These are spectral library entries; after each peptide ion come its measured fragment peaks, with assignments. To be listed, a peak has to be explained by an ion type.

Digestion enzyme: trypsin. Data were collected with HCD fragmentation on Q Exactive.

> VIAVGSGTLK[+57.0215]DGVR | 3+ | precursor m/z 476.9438
129.103; 182 = internal VG-CO,
143.117; 563 = internal AV-CO,
157.097; 78 = internal VG,
171.113; 253 = internal AV,
175.118; 318 = y1,
185.164; 1000 = a2,
213.159; 346 = b2,
284.195; 101 = b3,
331.207; 388 = y3,
446.235; 152 = y4,
451.760; 103 = y8²⁺,
495.267; 76 = y9²⁺,
523.779; 305 = y10²⁺,
573.314; 78 = y11²⁺,
608.839; 82 = y12²⁺,
631.351; 121 = y5,
744.430; 94 = y6,
902.516; 153 = y8,
1046.549; 247 = y10
Reliability: good